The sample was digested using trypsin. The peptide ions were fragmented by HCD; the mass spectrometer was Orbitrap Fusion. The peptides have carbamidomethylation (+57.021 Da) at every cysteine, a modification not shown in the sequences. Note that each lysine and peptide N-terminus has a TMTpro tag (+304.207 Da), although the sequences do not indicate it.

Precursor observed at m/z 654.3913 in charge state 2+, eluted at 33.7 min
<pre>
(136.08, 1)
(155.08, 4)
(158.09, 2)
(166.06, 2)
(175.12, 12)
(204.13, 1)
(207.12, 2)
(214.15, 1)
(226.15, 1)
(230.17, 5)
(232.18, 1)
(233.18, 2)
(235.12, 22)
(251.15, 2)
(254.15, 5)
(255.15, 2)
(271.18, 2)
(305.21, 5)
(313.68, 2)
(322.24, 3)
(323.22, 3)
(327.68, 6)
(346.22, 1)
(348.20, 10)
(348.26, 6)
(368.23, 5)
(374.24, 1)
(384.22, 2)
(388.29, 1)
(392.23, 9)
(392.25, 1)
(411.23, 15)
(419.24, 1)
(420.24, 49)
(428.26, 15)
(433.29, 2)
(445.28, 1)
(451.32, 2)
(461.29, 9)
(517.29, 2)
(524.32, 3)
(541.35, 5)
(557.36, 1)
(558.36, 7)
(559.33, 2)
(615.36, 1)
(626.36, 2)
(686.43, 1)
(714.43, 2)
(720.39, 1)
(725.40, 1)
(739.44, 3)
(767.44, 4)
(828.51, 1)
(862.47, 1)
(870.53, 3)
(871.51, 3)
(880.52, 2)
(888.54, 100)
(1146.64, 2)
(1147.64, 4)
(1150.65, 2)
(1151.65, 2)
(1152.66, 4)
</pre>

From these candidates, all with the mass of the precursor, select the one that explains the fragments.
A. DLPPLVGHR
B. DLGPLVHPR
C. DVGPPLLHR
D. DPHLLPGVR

D (DPHLLPGVR). The number of matched b and y ions is 3 for A, 3 for B, 3 for C and 10 for D.

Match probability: 98%
Annotated peaks: 888.54 y8, 420.24 b1, 235.12 internal PH, 428.26 y4, 411.23 y4-NH3, 175.12 y1, 348.20 internal PHL, 461.29 internal PHLL, 254.15 internal PGV, 305.21 tag ion, 541.35 y5, 155.08 internal PG, 767.44 b4, 871.51 y8-NH3, 739.44 a4, 524.32 y5-NH3, 517.29 b2, 880.52 b5, 158.09 y1-NH3, 271.18 y5²⁺, 251.15 internal HL, 626.36 a3, 384.22 b4²⁺, 207.12 internal PH-CO, 392.25 a1, 615.36 internal PHLLPG